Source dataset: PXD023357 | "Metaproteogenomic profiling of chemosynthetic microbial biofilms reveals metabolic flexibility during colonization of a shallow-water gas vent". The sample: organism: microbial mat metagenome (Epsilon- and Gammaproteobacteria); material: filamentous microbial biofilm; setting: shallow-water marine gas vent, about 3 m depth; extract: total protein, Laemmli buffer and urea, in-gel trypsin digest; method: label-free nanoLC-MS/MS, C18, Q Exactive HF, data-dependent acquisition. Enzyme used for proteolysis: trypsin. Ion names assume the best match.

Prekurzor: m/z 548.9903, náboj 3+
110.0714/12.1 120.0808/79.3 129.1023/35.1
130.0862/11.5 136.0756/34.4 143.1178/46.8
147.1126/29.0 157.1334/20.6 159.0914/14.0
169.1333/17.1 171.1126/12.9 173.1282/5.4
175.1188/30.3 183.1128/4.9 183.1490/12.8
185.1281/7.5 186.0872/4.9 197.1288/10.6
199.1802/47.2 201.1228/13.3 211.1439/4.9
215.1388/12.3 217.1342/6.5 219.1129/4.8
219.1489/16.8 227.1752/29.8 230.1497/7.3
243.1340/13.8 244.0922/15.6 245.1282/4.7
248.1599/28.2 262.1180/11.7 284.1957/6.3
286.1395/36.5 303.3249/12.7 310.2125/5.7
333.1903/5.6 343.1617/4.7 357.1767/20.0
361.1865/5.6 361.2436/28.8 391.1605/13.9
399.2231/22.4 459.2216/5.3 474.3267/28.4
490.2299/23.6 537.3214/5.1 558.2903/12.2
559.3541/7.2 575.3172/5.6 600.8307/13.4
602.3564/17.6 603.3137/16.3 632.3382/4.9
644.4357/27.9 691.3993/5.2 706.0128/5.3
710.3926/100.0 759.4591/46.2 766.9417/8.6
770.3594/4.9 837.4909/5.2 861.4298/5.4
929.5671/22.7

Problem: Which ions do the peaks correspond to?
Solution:
F immonium 120.0808
y1-H2O 129.1023
y1-NH3 130.0862
y1 147.1126
a2 219.1489
y2-H2O 230.1497
y2 248.1599
LIG internal 284.1957
GID internal 286.1395
a3 333.1903
GIDG internal 343.1617
NEL internal 357.1767
b3 361.1865
y3 361.2436
FNE internal 391.1605
IGID internal 399.2231
y4 474.3267
b4 490.2299
a5 575.3172
b5 603.3137
y6 644.4357
y13-NH3(2+) 691.3993
y7 759.4591
y9 929.5671

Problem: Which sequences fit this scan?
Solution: VFNELIGIDGIIITK - 99%